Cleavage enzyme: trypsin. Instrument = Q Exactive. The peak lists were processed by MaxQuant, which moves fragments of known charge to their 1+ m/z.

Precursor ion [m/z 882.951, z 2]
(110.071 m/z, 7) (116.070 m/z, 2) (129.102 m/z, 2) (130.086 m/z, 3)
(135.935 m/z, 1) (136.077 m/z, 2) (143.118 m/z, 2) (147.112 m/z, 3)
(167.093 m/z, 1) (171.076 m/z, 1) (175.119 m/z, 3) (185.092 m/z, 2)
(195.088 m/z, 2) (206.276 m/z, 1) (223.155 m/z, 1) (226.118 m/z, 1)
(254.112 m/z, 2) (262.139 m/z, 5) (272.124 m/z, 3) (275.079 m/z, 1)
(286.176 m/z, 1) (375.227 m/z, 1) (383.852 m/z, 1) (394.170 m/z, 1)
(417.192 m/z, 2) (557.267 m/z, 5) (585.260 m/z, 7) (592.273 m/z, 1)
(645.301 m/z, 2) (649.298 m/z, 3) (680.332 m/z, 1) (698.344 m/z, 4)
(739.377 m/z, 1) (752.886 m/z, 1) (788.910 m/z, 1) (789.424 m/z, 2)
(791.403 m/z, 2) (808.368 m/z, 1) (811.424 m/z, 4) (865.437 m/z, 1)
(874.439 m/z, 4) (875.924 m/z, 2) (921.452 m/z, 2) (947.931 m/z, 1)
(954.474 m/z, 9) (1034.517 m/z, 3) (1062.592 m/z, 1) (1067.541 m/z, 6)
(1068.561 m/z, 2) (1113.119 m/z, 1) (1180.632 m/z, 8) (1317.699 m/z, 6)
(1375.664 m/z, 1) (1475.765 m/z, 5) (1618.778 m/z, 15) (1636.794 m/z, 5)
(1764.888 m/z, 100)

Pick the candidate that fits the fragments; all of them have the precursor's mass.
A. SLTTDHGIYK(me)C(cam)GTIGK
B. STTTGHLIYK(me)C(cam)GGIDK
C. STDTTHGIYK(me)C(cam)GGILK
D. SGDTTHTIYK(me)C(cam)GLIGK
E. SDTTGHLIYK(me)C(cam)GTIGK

B

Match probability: 85%
What each peak is: imm H = 110.071, y_1-18 = 129.102, y_1-17 = 130.086, imm Y = 136.077, y_1 = 147.112, b_2-18 = 171.076, y_2 = 262.139, b_3-18 = 272.124, internal C(cam)GG = 275.079, y_3 = 375.227, internal K(me)C(cam)GG = 417.192, a_6 = 557.267, b_6 = 585.260, y_6 = 649.298, b_7-18 = 680.332, b_7 = 698.344, y_14^2+ = 788.910, y_7 = 791.403, b_8 = 811.424, precursor-17^2+ = 874.439, y_8 = 954.474, y_9 = 1067.541, y_10 = 1180.632, y_11 = 1317.699, y_13 = 1475.765, b_15 = 1618.778, precursor = 1764.888